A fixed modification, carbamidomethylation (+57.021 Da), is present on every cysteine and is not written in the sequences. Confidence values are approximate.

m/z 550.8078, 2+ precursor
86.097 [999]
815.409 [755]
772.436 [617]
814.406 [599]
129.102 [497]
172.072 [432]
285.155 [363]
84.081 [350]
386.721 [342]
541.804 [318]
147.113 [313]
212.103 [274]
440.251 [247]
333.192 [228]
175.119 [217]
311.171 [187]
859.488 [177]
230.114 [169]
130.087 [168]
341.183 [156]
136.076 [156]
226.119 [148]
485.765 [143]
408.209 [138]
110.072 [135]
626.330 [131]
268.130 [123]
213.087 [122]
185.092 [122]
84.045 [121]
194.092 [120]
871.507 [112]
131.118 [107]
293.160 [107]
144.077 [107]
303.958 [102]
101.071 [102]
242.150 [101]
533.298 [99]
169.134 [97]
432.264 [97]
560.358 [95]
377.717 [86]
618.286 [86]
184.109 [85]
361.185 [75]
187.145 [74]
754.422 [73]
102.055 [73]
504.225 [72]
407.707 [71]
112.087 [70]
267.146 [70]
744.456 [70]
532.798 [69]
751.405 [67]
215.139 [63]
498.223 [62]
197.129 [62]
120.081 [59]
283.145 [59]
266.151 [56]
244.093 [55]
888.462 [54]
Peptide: QTVPDKVWK
Conf.: near certain, 99%
Chemical formula: C51H81N13O14 | Calculated monoisotopic mass: 1099.6026 Da | Mass error: -1.4 ppm | Share of listed intensity explained: 42% | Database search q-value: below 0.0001 | Species: Mus musculus | Measured neutral mass: 1099.601 Da
Identified fragments: 84.045 -> Imm-Q-NH3, 84.081 -> Imm-K-NH3, 101.071 -> a1+, 129.102 -> y1-H2O+, 130.087 -> y1-NH3+, 147.113 -> y1+, 212.103 -> b2-H2O+, 213.087 -> b2-NH3+, 230.114 -> b2+, 311.171 -> b3-H2O+, 333.192 -> y2+, 341.183 -> internal PDK, 377.717 -> y6-H2O++, 386.721 -> y6++, 432.264 -> y3+, 440.251 -> internal VPDK, 541.804 -> precursor-H2O++, 560.358 -> y4+, 626.330 -> internal PDKVW, 751.405 -> b7-NH3+, 754.422 -> y6-H2O+, 772.436 -> y6+, 871.507 -> y7+
Looks chimeric with: NGLPVQEGER, 2+, precursor 549.78. Ions: 172.072 -> b2+, 175.119 -> y1+, 285.155 -> b3+, 361.185 -> y3+, 618.286 -> y5+, 814.406 -> y7+

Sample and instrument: This sample is of Mus musculus origin. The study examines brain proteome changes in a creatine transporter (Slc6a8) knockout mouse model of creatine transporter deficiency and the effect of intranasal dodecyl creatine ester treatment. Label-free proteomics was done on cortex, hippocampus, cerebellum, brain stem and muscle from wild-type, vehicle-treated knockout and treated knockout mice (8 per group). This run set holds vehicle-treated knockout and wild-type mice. Proteins were subjected to digestion with trypsin. Fragment spectra were generated by HCD and measured on Q Exactive HF.